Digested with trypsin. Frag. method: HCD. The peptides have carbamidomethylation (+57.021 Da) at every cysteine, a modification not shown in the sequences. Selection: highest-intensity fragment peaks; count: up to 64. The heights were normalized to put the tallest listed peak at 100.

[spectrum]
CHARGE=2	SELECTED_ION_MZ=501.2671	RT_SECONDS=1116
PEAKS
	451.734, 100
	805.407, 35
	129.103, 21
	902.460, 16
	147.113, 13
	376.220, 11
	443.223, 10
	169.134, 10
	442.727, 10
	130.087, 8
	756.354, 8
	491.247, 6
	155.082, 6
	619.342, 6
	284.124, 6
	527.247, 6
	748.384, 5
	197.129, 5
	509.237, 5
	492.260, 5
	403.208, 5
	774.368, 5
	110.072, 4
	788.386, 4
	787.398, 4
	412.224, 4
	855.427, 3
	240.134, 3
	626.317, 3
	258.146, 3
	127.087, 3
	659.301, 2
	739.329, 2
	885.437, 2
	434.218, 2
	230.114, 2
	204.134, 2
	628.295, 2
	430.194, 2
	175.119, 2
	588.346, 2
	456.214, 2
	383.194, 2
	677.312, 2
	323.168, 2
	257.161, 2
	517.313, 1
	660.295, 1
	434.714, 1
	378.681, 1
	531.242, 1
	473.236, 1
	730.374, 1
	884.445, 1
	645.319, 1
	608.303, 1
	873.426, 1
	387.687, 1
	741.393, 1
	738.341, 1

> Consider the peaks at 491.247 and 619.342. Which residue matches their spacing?
The gap amounts to 128.095; the matching residue is lysine (K) at residue mass 128.095.

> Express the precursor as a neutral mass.
Multiplying (m/z − 1.00728) by 2 gives a neutral mass of 1000.520 Da.

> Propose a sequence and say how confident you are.
VPGEKDTQK, probability 0.99

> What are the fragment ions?
147.113: y1, 376.220: y3, 491.247: y4, 619.342: y5, 748.384: y6, 805.407: y7, 403.208: y7++, 902.460: y8, 451.734: y8++, 197.129: b2, 383.194: b4, 626.317: b6, 855.427: b8, 129.103: y1-H2O, 130.087: y1-NH3, 257.161: y2-H2O, 258.146: y2-NH3, 473.236: y4-H2O, 730.374: y6-H2O, 787.398: y7-H2O, 788.386: y7-NH3, 884.445: y8-H2O, 885.437: y8-NH3, 442.727: y8-H2O++, 443.223: y8-NH3++, 608.303: b6-H2O, 169.134: a2, 492.260: parent-H2O++, 127.087: internal PG-CO, 155.082: internal PG, 230.114: internal TQ, 284.124: internal PGE, 412.224: internal PGEK, 430.194: internal GEKD, 527.247: internal PGEKD, 628.295: internal PGEKDT

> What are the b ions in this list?
b2, b4, b6 and b8.

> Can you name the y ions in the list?
y1, y3, y4, y5, y6, y7 and y8.

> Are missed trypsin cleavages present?
1 missed: after K5.

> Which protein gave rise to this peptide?
tRNA (guanine(26)-N(2))-dimethyltransferase (TRMT1, Q9NXH9), residues 106 to 114.